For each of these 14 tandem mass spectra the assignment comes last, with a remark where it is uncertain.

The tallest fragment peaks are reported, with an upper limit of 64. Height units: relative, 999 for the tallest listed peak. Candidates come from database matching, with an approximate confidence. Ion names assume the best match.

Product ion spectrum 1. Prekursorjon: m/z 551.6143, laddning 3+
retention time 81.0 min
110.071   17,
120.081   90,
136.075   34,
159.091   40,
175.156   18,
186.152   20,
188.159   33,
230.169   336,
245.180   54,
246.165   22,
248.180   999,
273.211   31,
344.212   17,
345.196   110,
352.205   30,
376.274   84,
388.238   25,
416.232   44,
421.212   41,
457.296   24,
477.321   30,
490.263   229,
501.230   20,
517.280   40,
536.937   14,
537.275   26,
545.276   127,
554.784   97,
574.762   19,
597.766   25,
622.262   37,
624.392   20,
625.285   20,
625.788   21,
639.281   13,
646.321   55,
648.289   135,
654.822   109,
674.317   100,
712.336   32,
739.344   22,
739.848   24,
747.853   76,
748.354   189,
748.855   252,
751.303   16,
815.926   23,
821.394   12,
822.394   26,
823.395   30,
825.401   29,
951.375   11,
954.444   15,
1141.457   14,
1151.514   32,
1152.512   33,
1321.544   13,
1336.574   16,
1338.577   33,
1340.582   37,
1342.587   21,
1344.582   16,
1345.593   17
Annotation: 376.274 -> y1 +K[TMT6plex] | 477.321 -> y2 +T | 490.263 -> y5++ +W[Dioxidation]FH | 554.784 -> y6++ +E | 654.822 -> y8++ +AE | 345.196 -> b1 +[TMT6plex]-D | 416.232 -> b2 +A | 545.276 -> b3 +E | 674.317 -> b4 +E | 639.281 -> b8++ | 388.238 -> a2 | 517.280 -> a3 | 646.321 -> a4 | 110.071 -> Imm-H | 120.081 -> Imm-F | 159.091 -> Imm-W | 230.169 -> tag ion
Peptide: [TMT6plex]-DAEEW[Dioxidation]FHTK[TMT6plex]
P(correct): 85%
Runners-up: other 15%

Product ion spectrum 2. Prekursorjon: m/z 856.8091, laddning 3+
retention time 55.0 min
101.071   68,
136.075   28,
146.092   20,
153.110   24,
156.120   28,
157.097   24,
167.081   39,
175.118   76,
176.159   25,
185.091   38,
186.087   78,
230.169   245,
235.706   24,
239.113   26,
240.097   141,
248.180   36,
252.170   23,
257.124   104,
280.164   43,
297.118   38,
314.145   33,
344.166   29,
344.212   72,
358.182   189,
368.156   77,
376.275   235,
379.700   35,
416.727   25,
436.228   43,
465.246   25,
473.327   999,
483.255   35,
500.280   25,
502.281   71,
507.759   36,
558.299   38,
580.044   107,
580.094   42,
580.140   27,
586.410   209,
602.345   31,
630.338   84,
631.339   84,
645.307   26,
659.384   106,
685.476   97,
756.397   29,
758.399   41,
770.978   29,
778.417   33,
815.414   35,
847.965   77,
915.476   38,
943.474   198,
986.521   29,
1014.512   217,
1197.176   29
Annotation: 376.275 -> y1 +K[TMT6plex] | 473.327 -> y2 +P | 586.410 -> y3 +L | 685.476 -> y4 +V | 344.212 -> b1 +[TMT6plex]-N | 502.281 -> b3 +TG | 630.338 -> b4 +Q | 758.399 -> b5 +Q | 815.414 -> b6 +G | 943.474 -> b7 +Q | 1014.512 -> b8 +A | 602.345 -> a4 | 915.476 -> a7 | 986.521 -> a8 | 157.097 -> int PS-CO | 167.081 -> int PS-H2O | 185.091 -> int PS | 186.087 -> int GQ | 257.124 -> int QQ | 314.145 -> int GQQ | 483.255 -> int PSLGQ | 101.071 -> Imm-Q | 230.169 -> tag ion | 631.339 -> b4 iso1
Peptide: [TMT6plex]-NTGQQGQAPSLGQQQQVLPK[TMT6plex] picked at isotope +3
P(correct): 95%
Runners-up: n/a

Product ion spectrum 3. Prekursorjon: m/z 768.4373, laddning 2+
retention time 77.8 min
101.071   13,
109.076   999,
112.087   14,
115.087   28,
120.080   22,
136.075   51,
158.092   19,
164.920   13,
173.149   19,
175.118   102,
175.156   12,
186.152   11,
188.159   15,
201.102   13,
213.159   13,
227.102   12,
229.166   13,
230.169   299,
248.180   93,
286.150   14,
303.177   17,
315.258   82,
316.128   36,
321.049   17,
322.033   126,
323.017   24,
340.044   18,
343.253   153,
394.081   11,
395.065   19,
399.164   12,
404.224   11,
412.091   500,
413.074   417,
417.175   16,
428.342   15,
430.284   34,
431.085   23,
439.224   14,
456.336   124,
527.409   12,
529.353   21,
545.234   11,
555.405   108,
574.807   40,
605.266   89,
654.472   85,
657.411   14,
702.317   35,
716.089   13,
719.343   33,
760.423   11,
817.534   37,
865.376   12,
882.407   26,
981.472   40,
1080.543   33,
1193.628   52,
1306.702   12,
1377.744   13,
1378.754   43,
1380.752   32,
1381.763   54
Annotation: 175.118 -> y1 +R | 303.177 -> y2 +Q | 404.224 -> y3 +T | 719.343 -> y5 +PW[Dioxidation] | 882.407 -> y6 +Y | 981.472 -> y7 +V | 1080.543 -> y8 +V | 1193.628 -> y9 +L | 343.253 -> b1 +[TMT6plex]-L | 456.336 -> b2 +L | 555.405 -> b3 +V | 654.472 -> b4 +V | 817.534 -> b5 +Y | 158.092 -> y1-NH3 | 286.150 -> y2-NH3 | 605.266 -> y4-NH3 | 702.317 -> y5-NH3 | 865.376 -> y6-NH3 | 315.258 -> a1 | 428.342 -> a2 | 527.409 -> a3 | 399.164 -> int PW[Dioxidation]T-H2O | 417.175 -> int PW[Dioxidation]T | 545.234 -> int PW[Dioxidation]TQ | 101.071 -> Imm-Q | 112.087 -> Imm-R-NH3 | 136.075 -> Imm-Y | 230.169 -> tag ion
Peptide: [TMT6plex]-LLVVYPW[Dioxidation]TQR
P(correct): 90%
Runners-up: n/a

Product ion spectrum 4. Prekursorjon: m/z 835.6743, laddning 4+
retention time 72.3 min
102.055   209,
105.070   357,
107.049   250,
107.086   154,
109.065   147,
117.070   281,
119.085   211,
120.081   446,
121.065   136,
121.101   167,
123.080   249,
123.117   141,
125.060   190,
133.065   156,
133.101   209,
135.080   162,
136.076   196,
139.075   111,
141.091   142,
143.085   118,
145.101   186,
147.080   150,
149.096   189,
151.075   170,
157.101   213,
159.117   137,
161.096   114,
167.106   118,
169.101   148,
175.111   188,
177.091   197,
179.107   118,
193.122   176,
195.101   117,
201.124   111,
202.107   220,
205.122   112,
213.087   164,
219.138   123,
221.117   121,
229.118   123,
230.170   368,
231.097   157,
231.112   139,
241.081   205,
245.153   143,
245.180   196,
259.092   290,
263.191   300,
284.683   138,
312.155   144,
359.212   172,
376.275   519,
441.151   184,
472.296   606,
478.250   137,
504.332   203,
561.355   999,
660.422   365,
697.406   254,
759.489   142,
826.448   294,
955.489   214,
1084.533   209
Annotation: 376.275 -> y1 +K[TMT6plex] | 504.332 -> y2 +Q | 561.355 -> y3 +G | 660.422 -> y4 +V | 759.489 -> y5 +V | 359.212 -> b1 +[TMT6plex]-E | 472.296 -> b2 +L | 697.406 -> b4 +PQ | 826.448 -> b5 +E | 955.489 -> b6 +E | 1084.533 -> b7 +E | 102.055 -> Imm-E | 120.081 -> Imm-F | 230.170 -> tag ion
Peptide: [TMT6plex]-ELPQEEEEEM[Oxidation]VETVEGVFTEVVGQK[TMT6plex] picked at isotope +1
P(correct): 90%
Runners-up: n/a

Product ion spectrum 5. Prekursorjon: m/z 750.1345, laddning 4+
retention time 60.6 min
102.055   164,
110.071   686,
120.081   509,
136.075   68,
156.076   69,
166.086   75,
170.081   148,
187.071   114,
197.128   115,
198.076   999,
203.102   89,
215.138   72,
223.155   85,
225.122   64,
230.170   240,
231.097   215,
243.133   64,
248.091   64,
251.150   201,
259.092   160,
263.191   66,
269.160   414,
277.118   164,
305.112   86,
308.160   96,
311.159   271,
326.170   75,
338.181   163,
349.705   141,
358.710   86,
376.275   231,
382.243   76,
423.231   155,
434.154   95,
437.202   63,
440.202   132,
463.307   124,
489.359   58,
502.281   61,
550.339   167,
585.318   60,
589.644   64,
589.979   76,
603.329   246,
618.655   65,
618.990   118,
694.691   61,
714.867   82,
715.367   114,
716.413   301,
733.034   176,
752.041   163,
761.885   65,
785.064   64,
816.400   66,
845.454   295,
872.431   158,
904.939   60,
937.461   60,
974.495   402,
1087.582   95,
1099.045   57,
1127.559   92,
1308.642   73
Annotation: 269.160 -> y2 +HL | 382.243 -> y3 +I | 589.644 -> b13+++ | 618.655 -> b14+++ +S | 694.691 -> b16+++ +VE | 1099.045 -> b17++ +D | 733.034 -> b17+++ | 1127.559 -> b18++ +G | 752.041 -> b18+++ | 785.064 -> b19+++ +V | 872.431 -> b21+++ +FD | 251.150 -> y2-H2O | 761.885 -> b11-NH3++ | 102.055 -> Imm-E | 110.071 -> Imm-H | 120.081 -> Imm-F | 230.170 -> tag ion | 589.979 -> b13+++ iso1 | 618.990 -> b14+++ iso1
Peptide: [TMT6plex]-SSRPPEIREEEVQSVEDGVFDIHL picked at isotope +1
P(correct): 30%
Runners-up: other 70%

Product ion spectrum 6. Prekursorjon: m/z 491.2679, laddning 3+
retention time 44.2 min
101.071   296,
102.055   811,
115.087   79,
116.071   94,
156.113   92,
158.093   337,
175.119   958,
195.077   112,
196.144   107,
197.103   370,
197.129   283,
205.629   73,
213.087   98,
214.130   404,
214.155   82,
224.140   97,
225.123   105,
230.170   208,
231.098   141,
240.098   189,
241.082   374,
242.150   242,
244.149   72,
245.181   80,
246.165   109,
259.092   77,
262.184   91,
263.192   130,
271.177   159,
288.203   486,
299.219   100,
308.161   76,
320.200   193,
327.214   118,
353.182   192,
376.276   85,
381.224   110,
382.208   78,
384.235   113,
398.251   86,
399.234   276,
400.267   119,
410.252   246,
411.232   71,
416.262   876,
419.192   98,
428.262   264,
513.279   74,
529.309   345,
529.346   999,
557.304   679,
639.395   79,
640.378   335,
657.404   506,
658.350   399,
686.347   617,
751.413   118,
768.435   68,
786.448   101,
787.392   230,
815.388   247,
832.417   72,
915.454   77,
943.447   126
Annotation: 175.119 -> y1 +R | 288.203 -> y2 +L | 416.262 -> y3 +Q | 529.346 -> y4 +L | 657.404 -> y5 +Q | 786.448 -> y6 +E | 214.130 -> b2 +GR | 327.214 -> b3 +I | 428.262 -> b4 +T | 557.304 -> b5 +E | 686.347 -> b6 +E | 815.388 -> b7 +E | 943.447 -> b8 +Q | 158.093 -> y1-NH3 | 271.177 -> y2-NH3 | 398.251 -> y3-H2O | 399.234 -> y3-NH3 | 640.378 -> y5-NH3 | 768.435 -> y6-H2O | 197.103 -> b2-NH3 | 410.252 -> b4-H2O | 411.232 -> b4-NH3 | 205.629 -> b4-H2O++ | 299.219 -> a3 | 400.267 -> a4 | 529.309 -> a5 | 658.350 -> a6 | 787.392 -> a7 | 915.454 -> a8 | 213.087 -> int TE-H2O | 214.155 -> int QL-CO | 231.098 -> int TE | 241.082 -> int EE-H2O | 242.150 -> int QL | 259.092 -> int EE | 101.071 -> Imm-Q | 102.055 -> Imm-E
Peptide: GRITEEEQLQLR
P(correct): 99%
Runners-up: n/a

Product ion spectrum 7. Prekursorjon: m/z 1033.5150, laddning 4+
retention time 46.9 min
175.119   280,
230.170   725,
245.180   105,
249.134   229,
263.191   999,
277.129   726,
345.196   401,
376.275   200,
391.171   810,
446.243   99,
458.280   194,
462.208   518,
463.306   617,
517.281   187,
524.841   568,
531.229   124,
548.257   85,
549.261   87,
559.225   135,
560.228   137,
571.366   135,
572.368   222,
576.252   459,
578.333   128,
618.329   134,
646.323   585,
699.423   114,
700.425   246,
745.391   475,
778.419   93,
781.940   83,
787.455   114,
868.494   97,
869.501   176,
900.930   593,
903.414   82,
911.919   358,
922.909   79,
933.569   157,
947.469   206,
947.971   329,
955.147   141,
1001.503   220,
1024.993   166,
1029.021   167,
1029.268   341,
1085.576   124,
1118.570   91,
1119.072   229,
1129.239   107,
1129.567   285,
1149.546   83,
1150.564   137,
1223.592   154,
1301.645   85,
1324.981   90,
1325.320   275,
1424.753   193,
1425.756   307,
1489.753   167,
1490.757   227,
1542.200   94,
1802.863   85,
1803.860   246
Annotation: 376.275 -> y1 +K[TMT6plex] | 463.306 -> y2 +S | 578.333 -> y3 +D | 524.841 -> y5++ +IK[TMT6plex] | 781.940 -> y10++ | 1119.072 -> y18++ | 345.196 -> b1 +[TMT6plex]-D | 446.243 -> b2 +T | 517.281 -> b3 +A | 646.323 -> b4 +E | 745.391 -> b5 +V | 947.469 -> b15++ | 618.329 -> a4 | 230.170 -> tag ion | 947.971 -> b15++ iso1
Peptide: [TMT6plex]-DTAEVPSLPEQRPEDGN[Deamidated]AASSGEGEVNDIK[TMT6plex]DSK[TMT6plex] picked at isotope +1
P(correct): 50%
Runners-up: [TMT6plex]-DTAEVPSLPEQRPEDGNAASSGEGEVNDIK[TMT6plex]DSK[TMT6plex] picked at isotope +2 20%; [TMT6plex]-DTAEVPSLPEQ[Deamidated]RPEDGNAASSGEGEVNDIK[TMT6plex]DSK[TMT6plex] picked at isotope +1 10%; [TMT6plex]-DTAEVPSLPEQRPEDGNAASSGEGEVN[Deamidated]DIK[TMT6plex]DSK[TMT6plex] picked at isotope +1 5%
Either deamidation, or the instrument picked a heavier isotope.

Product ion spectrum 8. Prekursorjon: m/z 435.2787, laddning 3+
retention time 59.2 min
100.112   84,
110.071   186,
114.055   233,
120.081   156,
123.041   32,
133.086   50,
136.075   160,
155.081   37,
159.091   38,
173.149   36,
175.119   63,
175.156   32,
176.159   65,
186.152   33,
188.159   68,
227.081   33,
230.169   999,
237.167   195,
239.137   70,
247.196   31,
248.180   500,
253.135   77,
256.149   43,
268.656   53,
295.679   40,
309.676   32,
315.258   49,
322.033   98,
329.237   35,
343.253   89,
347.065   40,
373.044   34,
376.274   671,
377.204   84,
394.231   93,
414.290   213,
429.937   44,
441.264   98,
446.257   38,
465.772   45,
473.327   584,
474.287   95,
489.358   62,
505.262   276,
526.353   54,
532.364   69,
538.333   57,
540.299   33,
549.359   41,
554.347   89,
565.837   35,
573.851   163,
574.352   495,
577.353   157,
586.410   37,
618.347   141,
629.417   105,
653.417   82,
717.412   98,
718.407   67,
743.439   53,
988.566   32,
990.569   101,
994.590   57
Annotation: 376.274 -> y1 +K[TMT6plex] | 473.327 -> y2 +P | 237.167 -> y2++ | 586.410 -> y3 +L | 377.204 -> b1 +[TMT6plex]-M[Oxidation] | 505.262 -> b2 +Q | 618.347 -> b3 +L | 717.412 -> b4 +V | 441.264 -> b2-CH4SO | 554.347 -> b3-CH4SO | 653.417 -> b4-CH4SO | 230.169 -> tag ion
Peptide: [TMT6plex]-M[Oxidation]QLVLPK[TMT6plex] picked at isotope +1
P(correct): 99%
Runners-up: n/a

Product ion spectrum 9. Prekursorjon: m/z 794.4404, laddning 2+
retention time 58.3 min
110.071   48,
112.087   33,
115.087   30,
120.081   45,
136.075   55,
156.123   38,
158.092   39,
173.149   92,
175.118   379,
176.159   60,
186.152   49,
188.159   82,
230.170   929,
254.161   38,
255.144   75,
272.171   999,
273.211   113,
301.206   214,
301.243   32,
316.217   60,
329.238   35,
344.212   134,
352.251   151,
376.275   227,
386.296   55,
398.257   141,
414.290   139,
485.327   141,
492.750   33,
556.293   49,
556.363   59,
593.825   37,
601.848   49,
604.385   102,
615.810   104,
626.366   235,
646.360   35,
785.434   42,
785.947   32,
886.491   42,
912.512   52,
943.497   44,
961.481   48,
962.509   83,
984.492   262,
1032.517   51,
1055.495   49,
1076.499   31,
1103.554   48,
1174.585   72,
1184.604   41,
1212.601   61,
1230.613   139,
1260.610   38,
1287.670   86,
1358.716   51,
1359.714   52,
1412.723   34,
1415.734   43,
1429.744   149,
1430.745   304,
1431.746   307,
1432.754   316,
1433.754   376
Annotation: 376.275 -> y1 +K[TMT6plex] | 604.385 -> y3 +VE | 961.481 -> y6 +GYD[Cation:Na] | 1032.517 -> y7 +A | 1103.554 -> y8 +A | 1174.585 -> y9 +A | 1287.670 -> y10 +L | 301.206 -> b1 +[TMT6plex]-A | 414.290 -> b2 +L | 485.327 -> b3 +A | 556.363 -> b4 +A | 984.492 -> b8 | 1212.601 -> b10 +VE | 273.211 -> a1 | 386.296 -> a2 | 1184.604 -> a10 | 785.434 -> parent-H2O++ | 136.075 -> Imm-Y | 230.170 -> tag ion
Peptide: [TMT6plex]-ALAAAGYDVEK[TMT6plex], carrying a sodium ion in place of a proton (+21.982 Da) at an undetermined site
P(correct): 90%
Runners-up: n/a

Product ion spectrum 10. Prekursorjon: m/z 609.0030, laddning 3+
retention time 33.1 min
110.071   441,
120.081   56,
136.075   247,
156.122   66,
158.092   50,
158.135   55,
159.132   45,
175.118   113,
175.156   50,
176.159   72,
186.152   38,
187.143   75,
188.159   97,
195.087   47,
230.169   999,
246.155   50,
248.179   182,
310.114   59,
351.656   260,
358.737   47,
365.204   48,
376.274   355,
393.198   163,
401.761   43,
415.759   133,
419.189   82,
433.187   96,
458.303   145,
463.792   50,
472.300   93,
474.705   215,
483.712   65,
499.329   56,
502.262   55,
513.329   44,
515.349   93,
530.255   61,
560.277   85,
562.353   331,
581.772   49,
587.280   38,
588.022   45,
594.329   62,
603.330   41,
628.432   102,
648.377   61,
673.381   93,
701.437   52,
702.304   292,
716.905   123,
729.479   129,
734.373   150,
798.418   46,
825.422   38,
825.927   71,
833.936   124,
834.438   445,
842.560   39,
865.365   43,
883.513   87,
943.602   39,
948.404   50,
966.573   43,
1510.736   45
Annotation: 376.274 -> y1 +K[TMT6plex] | 562.353 -> y7++ | 648.377 -> y9++ +GD | 716.905 -> y10++ +H | 393.198 -> b1 +[TMT6plex]-M[Dioxidation] | 530.255 -> b2 +H | 587.280 -> b3 +G | 702.304 -> b4 +D | 351.656 -> b4++ | 865.365 -> b5 +Y | 433.187 -> b5++ | 483.712 -> b6++ +T | 515.349 -> y2-NH3 | 628.432 -> y3-NH3 | 729.479 -> y4-NH3 | 842.560 -> y5-NH3 | 943.602 -> y6-NH3 | 948.404 -> b6-H2O | 474.705 -> b6-H2O++ | 581.772 -> b8-H2O++ | 365.204 -> a1 | 502.262 -> a2 | 603.330 -> parent-NH3+++ | 195.087 -> int HG | 310.114 -> int HGD | 110.071 -> Imm-H | 136.075 -> Imm-Y | 230.169 -> tag ion
Peptide: [TMT6plex]-M[Dioxidation]HGDYTLTLRK[TMT6plex]
P(correct): 90%
Runners-up: n/a

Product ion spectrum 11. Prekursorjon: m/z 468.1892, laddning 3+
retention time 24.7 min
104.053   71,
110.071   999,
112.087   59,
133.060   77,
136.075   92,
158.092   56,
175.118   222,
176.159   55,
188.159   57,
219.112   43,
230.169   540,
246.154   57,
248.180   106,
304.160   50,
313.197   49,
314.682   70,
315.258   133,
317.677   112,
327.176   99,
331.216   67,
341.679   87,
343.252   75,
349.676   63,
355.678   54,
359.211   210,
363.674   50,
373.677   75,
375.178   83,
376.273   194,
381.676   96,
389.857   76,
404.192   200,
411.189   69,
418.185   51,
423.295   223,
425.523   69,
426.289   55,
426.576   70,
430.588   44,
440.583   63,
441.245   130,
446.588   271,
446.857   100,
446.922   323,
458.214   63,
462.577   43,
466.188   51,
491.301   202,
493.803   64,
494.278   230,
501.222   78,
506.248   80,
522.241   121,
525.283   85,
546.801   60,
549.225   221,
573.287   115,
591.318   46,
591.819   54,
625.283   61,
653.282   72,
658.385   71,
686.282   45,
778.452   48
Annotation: 175.118 -> y1 +R | 466.188 -> y3 +C[Carbamidomethyl]M | 359.211 -> b1 +[TMT6plex]-E | 522.241 -> b2 +M[Dioxidation] | 653.282 -> b3 +M | 158.092 -> y1-NH3 | 549.225 -> y4-CH4SO | 686.282 -> y5-CH4SO | 331.216 -> a1 | 625.283 -> a3 | 446.857 -> parent-CH4SO+++ | 104.053 -> Imm-M | 110.071 -> Imm-H | 112.087 -> Imm-R-NH3 | 230.169 -> tag ion
Peptide: [TMT6plex]-EM[Dioxidation]MHM[Oxidation]C[Carbamidomethyl]MR
P(correct): 35%
Runners-up: other 65%

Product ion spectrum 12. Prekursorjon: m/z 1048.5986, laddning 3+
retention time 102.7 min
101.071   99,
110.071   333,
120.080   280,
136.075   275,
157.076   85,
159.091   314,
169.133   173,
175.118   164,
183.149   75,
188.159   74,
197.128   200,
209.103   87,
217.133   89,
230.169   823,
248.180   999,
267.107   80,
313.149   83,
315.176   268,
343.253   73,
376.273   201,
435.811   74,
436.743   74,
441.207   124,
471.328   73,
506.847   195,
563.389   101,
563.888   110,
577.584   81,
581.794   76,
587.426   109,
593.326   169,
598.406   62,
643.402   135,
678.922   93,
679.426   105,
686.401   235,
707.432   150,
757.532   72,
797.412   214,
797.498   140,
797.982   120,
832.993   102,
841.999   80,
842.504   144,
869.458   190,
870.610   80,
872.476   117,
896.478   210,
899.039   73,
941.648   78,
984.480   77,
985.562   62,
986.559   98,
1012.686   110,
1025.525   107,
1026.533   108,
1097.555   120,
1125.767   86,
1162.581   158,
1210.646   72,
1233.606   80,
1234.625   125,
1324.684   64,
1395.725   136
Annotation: 376.273 -> y1 +K[TMT6plex] | 593.326 -> y3 +GC[Carbamidomethyl] | 797.412 -> y5 +GF | 896.478 -> y6 +V | 1025.525 -> y7 +E | 1162.581 -> y8 +H | 581.794 -> y8++ | 1233.606 -> y9 +A | 587.426 -> b1 +[TMT6plex]-K[TMT6plex] | 757.532 -> b3 +GL | 870.610 -> b4 +I | 435.811 -> b4++ | 941.648 -> b5 +A | 471.328 -> b5++ | 1012.686 -> b6 +A | 506.847 -> b6++ | 1125.767 -> b7 +I | 563.389 -> b7++ | 643.402 -> b8++ +C[Carbamidomethyl] | 678.922 -> b9++ +A | 707.432 -> b10++ +G | 841.999 -> b13++ +PTA | 832.993 -> b13-H2O++ | 110.071 -> Imm-H | 120.080 -> Imm-F | 230.169 -> tag ion | 563.888 -> b7++ iso1 | 679.426 -> b9++ iso1 | 842.504 -> b13++ iso1 | 1026.533 -> y7 iso1
Peptide: [TMT6plex]-K[TMT6plex]GLIAAIC[Carbamidomethyl]AGPTALLAHEVGFGC[Carbamidomethyl]K[TMT6plex] picked at isotope +2
P(correct): 99%
Runners-up: n/a

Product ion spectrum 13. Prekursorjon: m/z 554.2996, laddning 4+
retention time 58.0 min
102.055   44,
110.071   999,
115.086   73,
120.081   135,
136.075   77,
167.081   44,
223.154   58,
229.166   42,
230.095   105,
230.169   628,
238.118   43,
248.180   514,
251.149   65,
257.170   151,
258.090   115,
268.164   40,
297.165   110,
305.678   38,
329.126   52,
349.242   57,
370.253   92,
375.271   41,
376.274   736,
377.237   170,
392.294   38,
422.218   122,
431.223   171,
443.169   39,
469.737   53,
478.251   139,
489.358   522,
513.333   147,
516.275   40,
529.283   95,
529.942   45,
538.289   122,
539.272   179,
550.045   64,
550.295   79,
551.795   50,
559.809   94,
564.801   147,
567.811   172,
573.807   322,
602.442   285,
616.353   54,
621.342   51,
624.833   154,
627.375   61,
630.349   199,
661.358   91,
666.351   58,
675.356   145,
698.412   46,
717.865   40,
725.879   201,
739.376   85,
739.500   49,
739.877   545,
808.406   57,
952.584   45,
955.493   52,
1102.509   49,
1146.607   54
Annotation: 376.274 -> y1 +K[TMT6plex] | 513.333 -> y2 +H | 257.170 -> y2++ | 627.375 -> y3 +N | 698.412 -> y4 +A | 955.493 -> y6 +PC[Carbamidomethyl] | 478.251 -> y6++ | 661.358 -> y10++ | 305.678 -> y3-NH3++ | 469.737 -> y6-NH3++ | 268.164 -> int LT[Dehydrated]A | 329.126 -> int PC[Carbamidomethyl]A | 443.169 -> int PC[Carbamidomethyl]AN | 110.071 -> Imm-H | 120.081 -> Imm-F | 230.169 -> tag ion
Peptide: [TMT6plex]-MRNFDLT[Dehydrated]AVPC[Carbamidomethyl]ANHK[TMT6plex]
P(correct): 30%
Runners-up: [TMT6plex]-MRNFD[Dehydrated]LTAVPC[Carbamidomethyl]ANHK[TMT6plex] 5%; other 65%
Localization is not certain.

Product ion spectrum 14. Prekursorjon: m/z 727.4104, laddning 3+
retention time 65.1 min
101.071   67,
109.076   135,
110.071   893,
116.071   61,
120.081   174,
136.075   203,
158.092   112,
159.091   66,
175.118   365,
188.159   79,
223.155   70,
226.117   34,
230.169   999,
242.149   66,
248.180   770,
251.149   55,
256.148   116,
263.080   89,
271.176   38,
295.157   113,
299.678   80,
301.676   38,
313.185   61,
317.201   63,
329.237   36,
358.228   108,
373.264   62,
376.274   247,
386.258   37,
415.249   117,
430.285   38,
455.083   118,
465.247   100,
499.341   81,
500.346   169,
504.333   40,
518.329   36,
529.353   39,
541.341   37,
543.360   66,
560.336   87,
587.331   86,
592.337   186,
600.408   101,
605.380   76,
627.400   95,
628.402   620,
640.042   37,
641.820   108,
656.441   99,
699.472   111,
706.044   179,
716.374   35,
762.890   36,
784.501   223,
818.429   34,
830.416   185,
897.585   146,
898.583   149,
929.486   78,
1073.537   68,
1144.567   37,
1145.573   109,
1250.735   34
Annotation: 175.118 -> y1 +R | 543.360 -> y5 | 656.441 -> y6 +L | 784.501 -> y7 +Q | 897.585 -> y8 +I | 358.228 -> b1 +[TMT6plex]-Q | 587.331 -> b3 +QT | 716.374 -> b4 +E | 830.416 -> b5 +N | 929.486 -> b6 +V | 1073.537 -> b8 +GS | 1144.567 -> b9 +A | 818.429 -> b13++ | 158.092 -> y1-NH3 | 271.176 -> y2-NH3 | 313.185 -> int QLA | 101.071 -> Imm-Q | 110.071 -> Imm-H | 230.169 -> tag ion | 898.583 -> y8 iso1 | 1145.573 -> b9 iso1
Peptide: [TMT6plex]-QQTENVGSAHIQLALALR picked at isotope +2
P(correct): 99%
Runners-up: n/a

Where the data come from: Taxonomy: Mus musculus. Sample conditions: material: CD4+ T cell blasts; extract: streptavidin affinity purification; mixed: p110δ-AviTag vs control pull-down, unstimulated vs TCR-stimulated. The protease here was trypsin. Tandem mass spectra were obtained on Q Exactive Plus by means of HCD fragmentation.